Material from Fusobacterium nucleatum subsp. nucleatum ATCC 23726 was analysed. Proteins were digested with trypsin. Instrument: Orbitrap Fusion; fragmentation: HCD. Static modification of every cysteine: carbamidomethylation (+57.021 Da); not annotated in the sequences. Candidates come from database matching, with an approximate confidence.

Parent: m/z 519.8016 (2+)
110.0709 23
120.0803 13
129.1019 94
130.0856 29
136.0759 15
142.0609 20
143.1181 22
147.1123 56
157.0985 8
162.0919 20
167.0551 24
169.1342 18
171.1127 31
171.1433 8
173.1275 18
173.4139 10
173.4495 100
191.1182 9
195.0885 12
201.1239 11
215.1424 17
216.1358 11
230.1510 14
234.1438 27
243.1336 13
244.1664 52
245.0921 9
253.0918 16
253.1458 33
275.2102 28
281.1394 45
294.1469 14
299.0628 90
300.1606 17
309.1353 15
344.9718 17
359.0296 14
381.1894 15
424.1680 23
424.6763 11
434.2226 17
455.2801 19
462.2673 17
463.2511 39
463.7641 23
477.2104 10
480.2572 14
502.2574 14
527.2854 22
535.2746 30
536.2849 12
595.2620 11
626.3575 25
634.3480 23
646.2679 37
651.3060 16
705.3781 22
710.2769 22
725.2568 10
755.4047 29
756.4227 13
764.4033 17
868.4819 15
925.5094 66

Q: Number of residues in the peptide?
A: 9 residues in total.

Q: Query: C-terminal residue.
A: It is lysine (K).

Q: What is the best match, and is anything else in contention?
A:
  IGLEVHDKK: very high, 99%

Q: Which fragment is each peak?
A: 147.1123 y1 | 275.2102 y2 | 527.2854 y4 | 626.3575 y5 | 755.4047 y6 | 868.4819 y7 | 925.5094 y8 | 463.2511 y8++ | 171.1127 b2 | 764.4033 b7 | 129.1019 y1-H2O | 130.0856 y1-NH3 | 143.1181 a2 | 381.1894 internal HDK | 480.2572 internal VHDK | 110.0709 imm H

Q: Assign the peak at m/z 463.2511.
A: At m/z 463.2511: y8++, corresponding to the last 8 residues (GLEVHDKK), charge 2+.

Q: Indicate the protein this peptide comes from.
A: tRNA-specific 2-thiouridylase MnmA (trmU, D5REZ2), residues 175 to 183.